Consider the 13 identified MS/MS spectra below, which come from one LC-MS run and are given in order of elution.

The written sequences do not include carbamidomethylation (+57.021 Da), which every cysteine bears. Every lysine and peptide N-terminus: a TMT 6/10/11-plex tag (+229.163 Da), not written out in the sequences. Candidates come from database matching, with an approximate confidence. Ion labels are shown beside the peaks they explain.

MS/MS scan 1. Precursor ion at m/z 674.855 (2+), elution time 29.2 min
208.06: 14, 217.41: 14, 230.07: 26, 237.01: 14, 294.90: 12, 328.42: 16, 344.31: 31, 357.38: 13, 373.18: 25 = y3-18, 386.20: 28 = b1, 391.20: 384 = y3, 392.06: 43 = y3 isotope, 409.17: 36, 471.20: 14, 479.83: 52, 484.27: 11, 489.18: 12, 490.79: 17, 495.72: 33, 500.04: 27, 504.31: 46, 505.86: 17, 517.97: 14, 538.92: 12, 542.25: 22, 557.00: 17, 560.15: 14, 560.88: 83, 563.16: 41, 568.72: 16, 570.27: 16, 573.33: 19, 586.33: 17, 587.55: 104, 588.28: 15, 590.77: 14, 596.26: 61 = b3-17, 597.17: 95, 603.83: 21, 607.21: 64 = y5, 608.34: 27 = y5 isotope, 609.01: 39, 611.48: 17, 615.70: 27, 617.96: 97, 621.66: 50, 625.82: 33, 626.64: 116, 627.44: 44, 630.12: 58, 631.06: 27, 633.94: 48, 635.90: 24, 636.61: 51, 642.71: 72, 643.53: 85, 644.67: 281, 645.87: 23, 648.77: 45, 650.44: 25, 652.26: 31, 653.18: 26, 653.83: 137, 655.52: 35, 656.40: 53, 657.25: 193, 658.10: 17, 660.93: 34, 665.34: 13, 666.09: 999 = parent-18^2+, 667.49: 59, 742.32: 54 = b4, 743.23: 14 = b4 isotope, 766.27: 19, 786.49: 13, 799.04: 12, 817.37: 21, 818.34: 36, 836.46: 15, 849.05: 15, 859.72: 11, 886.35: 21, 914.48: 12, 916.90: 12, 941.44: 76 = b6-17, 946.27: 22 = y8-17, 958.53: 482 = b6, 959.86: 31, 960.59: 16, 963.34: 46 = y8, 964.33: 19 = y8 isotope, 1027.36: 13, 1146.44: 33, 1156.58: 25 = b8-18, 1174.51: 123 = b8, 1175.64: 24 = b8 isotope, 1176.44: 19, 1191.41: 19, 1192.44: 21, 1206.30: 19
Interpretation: RNLETDSER (95%)
Modified residues: only the fixed ones; Explained intensity: 45%; Source protein: Importin subunit beta-1 (PAPYR_1451, A0ABQ8USY4); Residues: 205-213; Neutral mass: 1347.695 Da

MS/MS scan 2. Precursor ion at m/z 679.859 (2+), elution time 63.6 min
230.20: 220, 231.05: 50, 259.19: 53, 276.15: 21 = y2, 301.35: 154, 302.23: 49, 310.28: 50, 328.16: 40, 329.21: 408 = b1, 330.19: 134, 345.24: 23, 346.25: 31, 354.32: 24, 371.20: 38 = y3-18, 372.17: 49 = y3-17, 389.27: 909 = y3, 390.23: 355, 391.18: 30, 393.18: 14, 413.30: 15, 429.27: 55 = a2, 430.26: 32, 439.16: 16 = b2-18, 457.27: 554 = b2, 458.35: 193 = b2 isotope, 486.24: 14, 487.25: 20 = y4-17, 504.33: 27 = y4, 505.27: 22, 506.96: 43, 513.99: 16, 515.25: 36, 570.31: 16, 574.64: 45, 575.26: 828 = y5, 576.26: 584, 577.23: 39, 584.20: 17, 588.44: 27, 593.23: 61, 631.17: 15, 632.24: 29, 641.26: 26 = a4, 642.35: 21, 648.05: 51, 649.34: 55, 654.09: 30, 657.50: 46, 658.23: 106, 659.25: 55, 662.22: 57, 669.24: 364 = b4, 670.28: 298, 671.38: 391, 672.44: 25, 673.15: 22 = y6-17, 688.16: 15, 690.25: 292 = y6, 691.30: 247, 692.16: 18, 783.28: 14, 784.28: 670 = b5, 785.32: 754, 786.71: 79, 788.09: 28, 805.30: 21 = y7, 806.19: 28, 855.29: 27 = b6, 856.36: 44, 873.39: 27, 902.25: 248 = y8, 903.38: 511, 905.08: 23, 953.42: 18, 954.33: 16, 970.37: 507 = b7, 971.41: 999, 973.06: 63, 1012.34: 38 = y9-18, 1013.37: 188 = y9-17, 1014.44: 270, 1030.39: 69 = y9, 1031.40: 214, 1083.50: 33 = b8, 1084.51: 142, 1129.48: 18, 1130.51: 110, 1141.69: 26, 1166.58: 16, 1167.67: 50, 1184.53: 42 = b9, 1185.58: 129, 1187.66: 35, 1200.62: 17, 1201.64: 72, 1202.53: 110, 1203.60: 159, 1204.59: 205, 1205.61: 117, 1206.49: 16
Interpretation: VQPDDADLTR (99%)
Modified residues: only the fixed ones; Explained intensity: 42%; Source protein: Ecotropic viral integration site 5 protein (PAPYR_11138, A0ABQ8U7C1); Residues: 562-571; Neutral mass: 1357.703 Da

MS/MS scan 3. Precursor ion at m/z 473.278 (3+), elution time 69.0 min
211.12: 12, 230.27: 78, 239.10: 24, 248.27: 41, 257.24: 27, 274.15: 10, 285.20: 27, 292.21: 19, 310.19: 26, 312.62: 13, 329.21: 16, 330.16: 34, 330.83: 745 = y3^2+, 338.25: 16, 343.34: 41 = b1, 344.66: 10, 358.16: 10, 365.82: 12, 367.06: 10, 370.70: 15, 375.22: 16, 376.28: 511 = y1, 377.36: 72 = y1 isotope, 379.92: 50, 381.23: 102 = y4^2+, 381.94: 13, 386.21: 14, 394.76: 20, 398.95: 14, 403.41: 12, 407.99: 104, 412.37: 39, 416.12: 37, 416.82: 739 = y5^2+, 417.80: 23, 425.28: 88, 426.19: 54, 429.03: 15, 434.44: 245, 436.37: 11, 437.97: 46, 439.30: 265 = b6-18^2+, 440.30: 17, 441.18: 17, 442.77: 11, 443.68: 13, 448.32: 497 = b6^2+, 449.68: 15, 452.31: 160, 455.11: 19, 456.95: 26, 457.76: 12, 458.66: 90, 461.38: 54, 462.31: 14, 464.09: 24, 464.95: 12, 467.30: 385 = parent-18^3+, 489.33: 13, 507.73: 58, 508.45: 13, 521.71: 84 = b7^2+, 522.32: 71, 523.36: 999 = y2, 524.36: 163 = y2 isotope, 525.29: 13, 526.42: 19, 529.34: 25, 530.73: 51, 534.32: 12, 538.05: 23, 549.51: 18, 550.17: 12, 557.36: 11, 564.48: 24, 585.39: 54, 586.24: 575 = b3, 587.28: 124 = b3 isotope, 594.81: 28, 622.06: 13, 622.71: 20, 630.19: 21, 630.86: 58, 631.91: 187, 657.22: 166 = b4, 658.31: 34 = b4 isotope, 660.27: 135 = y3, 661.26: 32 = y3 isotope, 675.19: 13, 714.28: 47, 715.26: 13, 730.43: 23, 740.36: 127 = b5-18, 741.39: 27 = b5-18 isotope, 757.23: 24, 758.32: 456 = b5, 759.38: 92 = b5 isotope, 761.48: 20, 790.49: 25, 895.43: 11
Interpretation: LQDATHFK (99%)
Modified residues: only the fixed ones; Explained intensity: 71%; Source protein: Vacuolar protein sorting-associated protein 4A (PAPYR_3255, A0ABQ8UQ55); Residues: 349-356; Neutral mass: 1416.812 Da

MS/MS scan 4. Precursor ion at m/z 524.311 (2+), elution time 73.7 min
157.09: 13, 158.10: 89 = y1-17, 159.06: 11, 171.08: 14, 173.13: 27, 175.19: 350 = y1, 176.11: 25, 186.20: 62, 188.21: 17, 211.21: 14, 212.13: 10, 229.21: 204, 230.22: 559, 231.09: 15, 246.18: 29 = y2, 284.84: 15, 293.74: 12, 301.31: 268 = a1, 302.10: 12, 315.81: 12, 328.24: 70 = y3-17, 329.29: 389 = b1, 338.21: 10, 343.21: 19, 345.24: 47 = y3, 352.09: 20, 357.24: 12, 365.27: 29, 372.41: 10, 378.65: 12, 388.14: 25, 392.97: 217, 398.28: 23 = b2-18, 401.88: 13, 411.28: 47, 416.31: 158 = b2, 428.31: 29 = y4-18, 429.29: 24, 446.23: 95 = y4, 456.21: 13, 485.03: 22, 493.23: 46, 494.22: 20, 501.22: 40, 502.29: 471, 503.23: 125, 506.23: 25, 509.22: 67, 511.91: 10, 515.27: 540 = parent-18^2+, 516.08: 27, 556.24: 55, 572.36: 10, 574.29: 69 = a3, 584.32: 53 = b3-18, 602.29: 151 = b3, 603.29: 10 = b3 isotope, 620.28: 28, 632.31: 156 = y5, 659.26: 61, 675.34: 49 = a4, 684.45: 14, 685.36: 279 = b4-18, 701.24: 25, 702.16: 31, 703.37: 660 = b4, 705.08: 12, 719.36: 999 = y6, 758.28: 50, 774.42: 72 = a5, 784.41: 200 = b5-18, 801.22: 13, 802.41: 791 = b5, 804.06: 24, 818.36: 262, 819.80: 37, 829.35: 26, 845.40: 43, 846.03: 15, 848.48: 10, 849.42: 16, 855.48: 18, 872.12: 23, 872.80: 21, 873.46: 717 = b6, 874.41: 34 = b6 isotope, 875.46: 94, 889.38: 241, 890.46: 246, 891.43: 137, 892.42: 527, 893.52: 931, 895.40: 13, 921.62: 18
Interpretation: VSWTVAR (99%)
Modified residues: only the fixed ones; Explained intensity: 54%; Source protein: 60S ribosomal protein L3 (PAPYR_9099, A0ABQ8UBZ4); Residues: 255-261; Neutral mass: 1046.607 Da

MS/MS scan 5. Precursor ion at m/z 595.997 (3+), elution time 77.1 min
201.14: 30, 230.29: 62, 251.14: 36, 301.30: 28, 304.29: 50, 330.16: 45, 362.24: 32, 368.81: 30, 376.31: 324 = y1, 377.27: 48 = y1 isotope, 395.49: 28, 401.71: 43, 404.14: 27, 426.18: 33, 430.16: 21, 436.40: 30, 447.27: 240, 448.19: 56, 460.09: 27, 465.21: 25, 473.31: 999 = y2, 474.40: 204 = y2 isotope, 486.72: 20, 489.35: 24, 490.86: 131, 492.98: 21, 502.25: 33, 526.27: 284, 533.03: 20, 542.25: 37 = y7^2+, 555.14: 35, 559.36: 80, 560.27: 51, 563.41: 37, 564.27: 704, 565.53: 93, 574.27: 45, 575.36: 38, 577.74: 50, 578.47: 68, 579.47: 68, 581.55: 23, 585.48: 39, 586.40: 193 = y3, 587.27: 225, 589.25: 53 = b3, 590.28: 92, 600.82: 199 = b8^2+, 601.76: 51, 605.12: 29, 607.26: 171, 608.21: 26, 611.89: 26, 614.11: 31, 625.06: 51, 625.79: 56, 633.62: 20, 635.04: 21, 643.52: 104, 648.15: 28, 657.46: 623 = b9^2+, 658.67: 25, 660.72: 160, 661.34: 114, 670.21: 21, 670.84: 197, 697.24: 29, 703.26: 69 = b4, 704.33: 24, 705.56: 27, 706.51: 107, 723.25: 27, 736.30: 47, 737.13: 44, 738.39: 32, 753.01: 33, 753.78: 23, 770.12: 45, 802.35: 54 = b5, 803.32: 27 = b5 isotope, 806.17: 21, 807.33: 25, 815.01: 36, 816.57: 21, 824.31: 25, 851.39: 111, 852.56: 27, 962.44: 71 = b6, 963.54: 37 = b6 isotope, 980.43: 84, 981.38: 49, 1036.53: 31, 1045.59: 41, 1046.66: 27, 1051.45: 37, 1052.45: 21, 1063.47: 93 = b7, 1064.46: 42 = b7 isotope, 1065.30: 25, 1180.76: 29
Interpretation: MVENVCTHLPK (99%)
Modified residues: only the fixed ones; Explained intensity: 37%; Source protein: Proactivator polypeptide (PAPYR_4284, A0ABQ8UK23); Residues: 252-262; Neutral mass: 1784.969 Da

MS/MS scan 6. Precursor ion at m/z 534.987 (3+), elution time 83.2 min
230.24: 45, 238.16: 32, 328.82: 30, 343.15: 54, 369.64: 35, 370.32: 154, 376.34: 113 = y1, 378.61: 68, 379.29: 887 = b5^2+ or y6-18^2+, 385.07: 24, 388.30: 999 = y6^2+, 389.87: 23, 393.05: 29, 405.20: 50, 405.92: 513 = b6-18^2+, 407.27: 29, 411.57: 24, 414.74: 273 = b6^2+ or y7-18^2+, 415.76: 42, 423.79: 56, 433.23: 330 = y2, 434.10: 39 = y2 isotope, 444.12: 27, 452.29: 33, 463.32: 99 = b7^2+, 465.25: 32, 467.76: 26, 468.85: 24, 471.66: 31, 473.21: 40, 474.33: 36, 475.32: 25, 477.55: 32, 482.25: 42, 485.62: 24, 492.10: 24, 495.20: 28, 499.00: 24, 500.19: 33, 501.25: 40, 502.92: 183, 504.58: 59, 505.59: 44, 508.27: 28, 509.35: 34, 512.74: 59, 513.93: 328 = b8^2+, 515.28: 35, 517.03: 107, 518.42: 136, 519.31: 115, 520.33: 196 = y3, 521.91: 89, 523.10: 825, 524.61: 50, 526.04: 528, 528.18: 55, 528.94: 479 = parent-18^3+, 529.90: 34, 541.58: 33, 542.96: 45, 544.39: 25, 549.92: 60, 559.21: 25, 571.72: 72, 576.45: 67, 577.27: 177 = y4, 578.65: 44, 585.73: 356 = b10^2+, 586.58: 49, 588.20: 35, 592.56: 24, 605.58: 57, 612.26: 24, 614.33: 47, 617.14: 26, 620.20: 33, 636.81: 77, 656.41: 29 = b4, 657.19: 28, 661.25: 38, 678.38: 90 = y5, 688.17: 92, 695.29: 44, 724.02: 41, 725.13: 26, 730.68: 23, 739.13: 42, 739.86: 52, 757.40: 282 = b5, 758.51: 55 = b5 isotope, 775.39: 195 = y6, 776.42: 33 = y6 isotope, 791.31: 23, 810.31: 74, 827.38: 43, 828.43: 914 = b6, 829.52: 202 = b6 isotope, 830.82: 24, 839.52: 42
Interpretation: ELLATAPTGSGK (99%)
Modified residues: only the fixed ones; Explained intensity: 57%; Source protein: RNA helicase (PAPYR_12712, A0ABQ8U823); Residues: 145-156; Neutral mass: 1601.939 Da

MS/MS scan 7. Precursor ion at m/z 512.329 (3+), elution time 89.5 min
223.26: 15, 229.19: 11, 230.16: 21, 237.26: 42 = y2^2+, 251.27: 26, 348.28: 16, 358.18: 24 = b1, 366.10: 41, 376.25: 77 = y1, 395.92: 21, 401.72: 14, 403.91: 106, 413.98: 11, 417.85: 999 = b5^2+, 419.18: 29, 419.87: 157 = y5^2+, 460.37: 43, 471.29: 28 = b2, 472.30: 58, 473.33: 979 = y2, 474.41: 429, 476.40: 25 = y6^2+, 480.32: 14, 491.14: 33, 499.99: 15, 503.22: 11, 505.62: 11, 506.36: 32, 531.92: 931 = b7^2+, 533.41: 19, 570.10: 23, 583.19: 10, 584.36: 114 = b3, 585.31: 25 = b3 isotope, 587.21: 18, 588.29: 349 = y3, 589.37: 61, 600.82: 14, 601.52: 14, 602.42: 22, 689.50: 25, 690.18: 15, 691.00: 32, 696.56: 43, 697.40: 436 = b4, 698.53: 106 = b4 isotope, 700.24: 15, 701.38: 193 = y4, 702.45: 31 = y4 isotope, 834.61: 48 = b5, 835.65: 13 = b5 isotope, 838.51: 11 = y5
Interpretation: QILIHIDPK (99%)
Modified residues: only the fixed ones; Explained intensity: 78%; Source protein: Serine/threonine-protein kinase CTR1 (PAPYR_4122, A0ABQ8UKI7); Residues: 2295-2303; Neutral mass: 1533.965 Da

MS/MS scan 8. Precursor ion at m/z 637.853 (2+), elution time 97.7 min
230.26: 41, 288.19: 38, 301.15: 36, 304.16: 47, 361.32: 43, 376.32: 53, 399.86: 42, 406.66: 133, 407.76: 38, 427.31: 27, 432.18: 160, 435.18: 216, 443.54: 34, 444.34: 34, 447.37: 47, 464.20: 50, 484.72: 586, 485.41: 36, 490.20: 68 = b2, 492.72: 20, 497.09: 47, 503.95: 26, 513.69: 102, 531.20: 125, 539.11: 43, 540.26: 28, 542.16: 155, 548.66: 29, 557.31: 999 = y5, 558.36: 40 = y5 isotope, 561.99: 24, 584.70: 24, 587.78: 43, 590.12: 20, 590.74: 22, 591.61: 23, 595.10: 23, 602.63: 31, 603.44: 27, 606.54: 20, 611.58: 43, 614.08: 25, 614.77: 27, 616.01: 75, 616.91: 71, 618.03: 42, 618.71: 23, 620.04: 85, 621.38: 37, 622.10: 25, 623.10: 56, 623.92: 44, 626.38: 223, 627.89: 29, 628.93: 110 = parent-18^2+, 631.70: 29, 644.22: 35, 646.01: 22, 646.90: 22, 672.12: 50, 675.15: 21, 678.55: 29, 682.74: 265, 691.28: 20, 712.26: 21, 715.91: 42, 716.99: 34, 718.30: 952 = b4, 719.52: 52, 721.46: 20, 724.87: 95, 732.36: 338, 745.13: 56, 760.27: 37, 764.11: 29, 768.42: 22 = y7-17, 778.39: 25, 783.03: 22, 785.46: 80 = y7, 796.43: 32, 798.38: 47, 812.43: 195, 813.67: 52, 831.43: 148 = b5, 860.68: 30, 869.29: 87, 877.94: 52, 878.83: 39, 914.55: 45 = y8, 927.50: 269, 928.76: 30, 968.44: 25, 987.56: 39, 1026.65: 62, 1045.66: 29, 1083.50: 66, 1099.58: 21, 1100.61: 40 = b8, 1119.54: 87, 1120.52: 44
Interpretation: MELDLPTAR (99%)
Modified residues: only the fixed ones; Explained intensity: 30%; Source protein: Elongator complex protein 1 (PAPYR_4137, A0ABQ8UKK3); Residues: 403-411; Neutral mass: 1273.691 Da

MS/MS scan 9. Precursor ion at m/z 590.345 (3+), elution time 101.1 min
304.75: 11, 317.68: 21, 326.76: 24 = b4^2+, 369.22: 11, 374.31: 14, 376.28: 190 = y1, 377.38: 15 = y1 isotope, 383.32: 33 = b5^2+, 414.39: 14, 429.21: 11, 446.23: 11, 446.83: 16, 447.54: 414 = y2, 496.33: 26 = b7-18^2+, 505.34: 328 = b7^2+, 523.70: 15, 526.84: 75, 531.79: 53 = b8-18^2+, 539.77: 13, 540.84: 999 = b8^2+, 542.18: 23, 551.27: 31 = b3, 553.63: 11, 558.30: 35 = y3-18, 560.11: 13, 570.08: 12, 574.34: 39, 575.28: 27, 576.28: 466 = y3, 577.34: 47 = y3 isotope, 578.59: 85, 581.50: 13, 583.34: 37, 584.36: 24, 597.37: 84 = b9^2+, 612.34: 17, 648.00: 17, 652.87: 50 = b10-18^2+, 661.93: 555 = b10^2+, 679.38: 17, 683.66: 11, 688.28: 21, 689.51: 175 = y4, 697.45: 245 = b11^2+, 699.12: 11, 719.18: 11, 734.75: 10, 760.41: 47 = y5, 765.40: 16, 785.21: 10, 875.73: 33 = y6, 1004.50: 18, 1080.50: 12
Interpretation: ALHTLEDAIEAK (99%)
Modified residues: only the fixed ones; Explained intensity: 85%; Source protein: protein disulfide-isomerase (PAPYR_3746, A0ABQ8ULF6); Residues: 515-526; Neutral mass: 1768.013 Da

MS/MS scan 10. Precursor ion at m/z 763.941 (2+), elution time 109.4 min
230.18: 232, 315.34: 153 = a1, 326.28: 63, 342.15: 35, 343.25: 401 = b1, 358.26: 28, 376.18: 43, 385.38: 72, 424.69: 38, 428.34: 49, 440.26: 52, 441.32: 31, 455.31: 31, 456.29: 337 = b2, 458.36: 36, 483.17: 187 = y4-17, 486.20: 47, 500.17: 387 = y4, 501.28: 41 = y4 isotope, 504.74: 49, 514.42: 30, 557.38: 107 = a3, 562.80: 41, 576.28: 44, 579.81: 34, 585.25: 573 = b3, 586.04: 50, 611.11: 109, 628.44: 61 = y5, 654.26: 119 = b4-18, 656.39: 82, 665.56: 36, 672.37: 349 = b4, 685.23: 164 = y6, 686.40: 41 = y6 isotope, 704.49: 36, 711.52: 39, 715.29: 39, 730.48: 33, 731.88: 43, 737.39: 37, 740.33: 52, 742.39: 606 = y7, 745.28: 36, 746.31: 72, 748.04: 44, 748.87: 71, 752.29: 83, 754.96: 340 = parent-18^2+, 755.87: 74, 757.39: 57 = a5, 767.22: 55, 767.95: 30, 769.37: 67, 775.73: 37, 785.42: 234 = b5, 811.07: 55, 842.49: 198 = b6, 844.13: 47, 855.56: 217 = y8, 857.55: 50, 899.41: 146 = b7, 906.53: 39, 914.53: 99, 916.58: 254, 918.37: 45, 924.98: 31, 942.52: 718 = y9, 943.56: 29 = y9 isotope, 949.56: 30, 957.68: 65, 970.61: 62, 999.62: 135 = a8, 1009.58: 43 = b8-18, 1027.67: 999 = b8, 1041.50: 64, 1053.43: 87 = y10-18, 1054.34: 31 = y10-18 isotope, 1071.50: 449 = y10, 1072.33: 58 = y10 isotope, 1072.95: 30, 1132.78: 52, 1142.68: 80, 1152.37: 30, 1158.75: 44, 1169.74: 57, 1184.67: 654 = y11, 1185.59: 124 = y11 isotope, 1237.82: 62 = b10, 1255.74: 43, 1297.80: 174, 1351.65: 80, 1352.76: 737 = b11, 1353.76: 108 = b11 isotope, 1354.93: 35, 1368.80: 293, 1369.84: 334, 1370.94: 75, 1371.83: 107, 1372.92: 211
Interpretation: LLESLGGQPLDR (99%)
Modified residues: only the fixed ones; Explained intensity: 66%; Source protein: Uncharacterized protein (PAPYR_3552, A0ABQ8ULW4); Residues: 286-297; Neutral mass: 1525.867 Da

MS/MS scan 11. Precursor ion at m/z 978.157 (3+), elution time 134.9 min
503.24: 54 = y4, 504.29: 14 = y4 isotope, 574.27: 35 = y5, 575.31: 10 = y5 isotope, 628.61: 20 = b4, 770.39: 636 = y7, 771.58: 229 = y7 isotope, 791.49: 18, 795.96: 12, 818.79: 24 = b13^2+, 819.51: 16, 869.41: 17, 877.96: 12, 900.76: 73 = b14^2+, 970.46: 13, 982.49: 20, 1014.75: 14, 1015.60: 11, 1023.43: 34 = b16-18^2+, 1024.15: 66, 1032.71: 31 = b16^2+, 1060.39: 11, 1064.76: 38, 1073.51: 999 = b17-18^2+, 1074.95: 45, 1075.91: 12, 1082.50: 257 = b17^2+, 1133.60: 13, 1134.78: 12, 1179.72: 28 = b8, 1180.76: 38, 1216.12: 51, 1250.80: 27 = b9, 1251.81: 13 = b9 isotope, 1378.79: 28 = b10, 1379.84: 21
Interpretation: ATLLYDCIAQSNGYYTVPVAPACR (90%)
Modified residues: only the fixed ones; Explained intensity: 85%; Source protein: Phosphoserine aminotransferase (PAPYR_1542, A0ABQ8URU9); Residues: 279-302; Neutral mass: 2931.449 Da

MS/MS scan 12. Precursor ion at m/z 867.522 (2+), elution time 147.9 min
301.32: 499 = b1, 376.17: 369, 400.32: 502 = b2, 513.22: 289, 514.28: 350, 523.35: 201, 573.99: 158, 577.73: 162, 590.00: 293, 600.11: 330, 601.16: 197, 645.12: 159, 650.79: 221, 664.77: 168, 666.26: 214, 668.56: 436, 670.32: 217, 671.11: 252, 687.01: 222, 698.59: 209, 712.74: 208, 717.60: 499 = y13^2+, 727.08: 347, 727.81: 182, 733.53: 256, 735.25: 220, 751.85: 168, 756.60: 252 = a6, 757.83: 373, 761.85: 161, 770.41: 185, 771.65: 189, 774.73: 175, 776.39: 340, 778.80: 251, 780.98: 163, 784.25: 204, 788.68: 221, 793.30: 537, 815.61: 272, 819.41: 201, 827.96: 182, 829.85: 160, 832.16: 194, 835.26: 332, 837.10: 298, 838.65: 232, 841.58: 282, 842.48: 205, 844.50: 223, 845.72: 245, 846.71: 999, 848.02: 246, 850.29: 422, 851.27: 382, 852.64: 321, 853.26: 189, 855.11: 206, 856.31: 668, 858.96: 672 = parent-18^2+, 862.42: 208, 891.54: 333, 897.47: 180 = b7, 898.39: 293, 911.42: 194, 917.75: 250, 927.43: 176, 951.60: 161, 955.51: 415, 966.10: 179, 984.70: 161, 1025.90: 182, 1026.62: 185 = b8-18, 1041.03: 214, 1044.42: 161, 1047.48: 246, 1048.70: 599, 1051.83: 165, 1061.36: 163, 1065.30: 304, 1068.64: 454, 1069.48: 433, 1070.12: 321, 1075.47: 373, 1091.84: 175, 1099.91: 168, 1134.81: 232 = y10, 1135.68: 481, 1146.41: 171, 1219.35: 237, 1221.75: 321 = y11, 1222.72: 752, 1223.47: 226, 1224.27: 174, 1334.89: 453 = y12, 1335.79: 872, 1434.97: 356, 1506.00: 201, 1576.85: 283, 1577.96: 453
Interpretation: AVLSSPLFTSLLTR (90%)
Modified residues: only the fixed ones; Explained intensity: 13%; Source protein: Uncharacterized protein (PAPYR_8153, A0ABQ8UIE0); Residues: 1102-1115; Neutral mass: 1733.029 Da

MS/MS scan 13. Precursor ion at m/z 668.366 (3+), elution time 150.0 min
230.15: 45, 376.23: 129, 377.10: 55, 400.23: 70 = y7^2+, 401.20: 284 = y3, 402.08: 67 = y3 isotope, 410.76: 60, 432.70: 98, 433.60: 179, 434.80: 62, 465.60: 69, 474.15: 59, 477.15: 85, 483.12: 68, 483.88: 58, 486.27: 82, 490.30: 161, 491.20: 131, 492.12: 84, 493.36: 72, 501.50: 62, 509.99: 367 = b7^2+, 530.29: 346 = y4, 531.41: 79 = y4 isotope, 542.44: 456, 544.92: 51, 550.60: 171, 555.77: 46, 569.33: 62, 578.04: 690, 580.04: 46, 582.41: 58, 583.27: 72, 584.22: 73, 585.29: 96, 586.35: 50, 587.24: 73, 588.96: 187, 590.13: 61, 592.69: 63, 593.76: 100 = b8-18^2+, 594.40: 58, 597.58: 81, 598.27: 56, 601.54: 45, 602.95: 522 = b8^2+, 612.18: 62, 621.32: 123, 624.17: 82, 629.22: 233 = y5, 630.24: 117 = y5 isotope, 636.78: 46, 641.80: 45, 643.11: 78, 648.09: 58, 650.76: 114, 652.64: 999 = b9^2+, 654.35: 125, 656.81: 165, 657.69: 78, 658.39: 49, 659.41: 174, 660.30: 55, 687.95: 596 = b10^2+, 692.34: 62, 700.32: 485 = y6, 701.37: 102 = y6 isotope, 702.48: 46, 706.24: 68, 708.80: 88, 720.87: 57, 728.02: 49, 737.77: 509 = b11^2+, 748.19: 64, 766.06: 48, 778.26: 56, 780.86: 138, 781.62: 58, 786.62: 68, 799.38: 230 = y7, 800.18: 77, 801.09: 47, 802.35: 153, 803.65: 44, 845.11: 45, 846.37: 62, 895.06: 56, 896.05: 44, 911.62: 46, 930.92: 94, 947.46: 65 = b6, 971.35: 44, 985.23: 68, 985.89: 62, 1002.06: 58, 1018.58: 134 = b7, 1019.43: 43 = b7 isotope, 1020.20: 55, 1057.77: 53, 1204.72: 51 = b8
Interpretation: IYEALQAWVAVEPER (99%)
Modified residues: only the fixed ones; Explained intensity: 43%; Source protein: Serine/threonine-protein kinase sepA (PAPYR_5555, A0ABQ8UH66); Residues: 1047-1061; Neutral mass: 2002.076 Da

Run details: The origin of the sample is Paratrimastix pyriformis. Sample conditions: material: cells; tmt channels: differential centrifugation subcellular fractions (LOPIT). Proteolytic enzyme: trypsin. The spectra come from Orbitrap Fusion, and fragmentation was by CID. Fragment tolerance: 0.5 m/z.